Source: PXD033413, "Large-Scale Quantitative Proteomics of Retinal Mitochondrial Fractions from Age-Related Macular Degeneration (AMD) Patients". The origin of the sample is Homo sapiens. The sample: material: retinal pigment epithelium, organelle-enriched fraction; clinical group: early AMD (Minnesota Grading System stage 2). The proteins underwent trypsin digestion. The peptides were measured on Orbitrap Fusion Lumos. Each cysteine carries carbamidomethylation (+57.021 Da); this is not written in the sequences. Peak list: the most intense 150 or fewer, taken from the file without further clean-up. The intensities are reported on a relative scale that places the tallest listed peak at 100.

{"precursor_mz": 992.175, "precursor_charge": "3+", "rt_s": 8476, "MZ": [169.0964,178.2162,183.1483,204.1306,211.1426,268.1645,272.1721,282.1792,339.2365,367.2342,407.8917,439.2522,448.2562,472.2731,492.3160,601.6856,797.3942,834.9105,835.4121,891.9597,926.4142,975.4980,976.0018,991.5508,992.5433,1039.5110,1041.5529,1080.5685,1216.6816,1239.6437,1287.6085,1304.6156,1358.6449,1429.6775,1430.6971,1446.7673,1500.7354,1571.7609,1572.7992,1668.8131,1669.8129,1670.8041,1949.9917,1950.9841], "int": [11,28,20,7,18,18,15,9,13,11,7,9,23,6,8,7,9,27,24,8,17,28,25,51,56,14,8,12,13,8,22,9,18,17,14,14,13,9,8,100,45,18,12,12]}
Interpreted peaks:
  272.1721 y2 +PR
  926.4142 y7
  1039.5110 y8 +L
  1287.6085 y10 +TF
  1358.6449 y11 +A
  1429.6775 y12 +A
  1500.7354 y13 +A
  1571.7609 y14 +A
  1668.8131 y15 +P
  834.9105 y15^2
  1949.9917 y18 +PAL
  975.4980 y18^2
  1080.5685 y20^2 +PL
  268.1645 b3 +GPL
  367.2342 b4 +V
  797.3942 b8-H2O
  339.2365 a4
  169.0964 PA internal
  183.1483 PL-CO internal
  211.1426 PL internal
  282.1792 LPA internal
  492.3160 PLPAL internal
  835.4121 y15^2 isotope
  976.0018 y18^2 isotope
  1669.8129 y15 isotope
  1670.8041 y15 2nd isotope
  1950.9841 y18 isotope
First choice: GPLVMTESPLPALPAAAATFLMEQHEPR (90%)
Modified residues: none
Formula: C133H212N34O39S2
Matched intensity: 66%
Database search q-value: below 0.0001
Order taken from the database: G1-L3, M5-S8, P9-L10, P11-L13, T19-F20, M22-E26, P27-R28